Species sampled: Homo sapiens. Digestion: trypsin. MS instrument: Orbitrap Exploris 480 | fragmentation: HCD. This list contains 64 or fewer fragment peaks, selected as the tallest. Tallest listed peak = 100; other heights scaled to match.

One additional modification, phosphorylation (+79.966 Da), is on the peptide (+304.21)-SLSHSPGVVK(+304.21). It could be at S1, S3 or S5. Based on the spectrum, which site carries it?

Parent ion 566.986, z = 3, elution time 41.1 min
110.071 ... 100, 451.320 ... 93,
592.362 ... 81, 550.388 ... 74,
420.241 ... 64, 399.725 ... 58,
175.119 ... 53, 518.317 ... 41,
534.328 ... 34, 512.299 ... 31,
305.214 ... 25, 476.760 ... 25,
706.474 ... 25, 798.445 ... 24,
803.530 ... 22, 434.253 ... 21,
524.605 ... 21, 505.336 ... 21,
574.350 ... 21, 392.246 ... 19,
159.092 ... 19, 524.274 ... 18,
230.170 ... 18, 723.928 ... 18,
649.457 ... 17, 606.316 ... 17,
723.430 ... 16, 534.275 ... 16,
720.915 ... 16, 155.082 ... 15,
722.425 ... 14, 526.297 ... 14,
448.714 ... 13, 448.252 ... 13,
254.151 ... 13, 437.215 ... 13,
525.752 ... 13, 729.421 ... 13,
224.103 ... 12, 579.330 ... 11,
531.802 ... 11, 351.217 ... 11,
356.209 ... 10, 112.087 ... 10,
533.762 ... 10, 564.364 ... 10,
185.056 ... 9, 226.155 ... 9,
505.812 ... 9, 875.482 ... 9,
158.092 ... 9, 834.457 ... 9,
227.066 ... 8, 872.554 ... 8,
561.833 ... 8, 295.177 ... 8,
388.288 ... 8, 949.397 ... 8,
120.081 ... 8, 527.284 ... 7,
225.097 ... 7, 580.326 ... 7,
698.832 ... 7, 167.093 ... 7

b(3) at 592.362 and b(4) at 729.421 will fit S5 but will not fit S3. The observation of b(1) at 392.246, b(3) at 592.362 and b(4) at 729.421 is consistent with S5 and inconsistent with S1. The site turns out to be S5: (+304.21)-SLSHS(+79.97)PGVVK(+304.21).

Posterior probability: 99%
Peak labels:
110.071  imm. H
155.082  internal PG
225.097  internal SH
254.151  internal PGV
305.214  intact tag
356.209  b(4)-H2O^2
392.246  b(1)
399.725  b(5)-H3PO4^2
448.252  b(6)-H3PO4^2
448.714  b(5)^2
451.320  y(1)
476.760  b(7)-H3PO4^2
525.752  b(7)^2
526.297  b(8)-H3PO4^2
534.328  parent-H3PO4^3
550.388  y(2)
564.364  a(3)
574.350  b(3)-H2O
592.362  b(3)
649.457  y(3)
706.474  y(4)
729.421  b(4)
798.445  b(5)-H3PO4
803.530  y(5)
872.554  y(6)-H3PO4